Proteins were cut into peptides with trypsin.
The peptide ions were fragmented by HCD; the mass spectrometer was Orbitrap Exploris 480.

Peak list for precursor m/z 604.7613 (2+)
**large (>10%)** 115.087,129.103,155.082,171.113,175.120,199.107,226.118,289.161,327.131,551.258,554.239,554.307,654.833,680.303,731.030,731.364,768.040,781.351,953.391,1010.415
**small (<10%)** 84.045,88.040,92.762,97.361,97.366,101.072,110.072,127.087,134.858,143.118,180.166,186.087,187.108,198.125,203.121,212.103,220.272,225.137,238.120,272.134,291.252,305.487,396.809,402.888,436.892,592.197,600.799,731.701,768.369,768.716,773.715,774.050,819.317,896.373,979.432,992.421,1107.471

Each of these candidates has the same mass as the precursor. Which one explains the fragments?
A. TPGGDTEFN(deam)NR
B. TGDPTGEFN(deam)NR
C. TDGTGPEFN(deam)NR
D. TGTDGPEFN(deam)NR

Selected: A, TPGGDTEFN(deam)NR. Matches among the b and y ions: 11 for A, 6 for B, 6 for C and 6 for D.

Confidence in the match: high
Annotated peaks:
y10^2 554.239
y9 1010.415
y2 289.161
a2 171.113
y6 781.351
b2 199.107
y8 953.391
internal PG 155.082
internal PGGD 327.131
y4 551.258
y1 175.120
y5 680.303
Imm-E-18 84.045
y7 896.373
internal PGG 212.103
y10 1107.471
y9-18 992.421
internal PG-28 127.087
b3-18 238.120
y2-17 272.134
Imm-D 88.040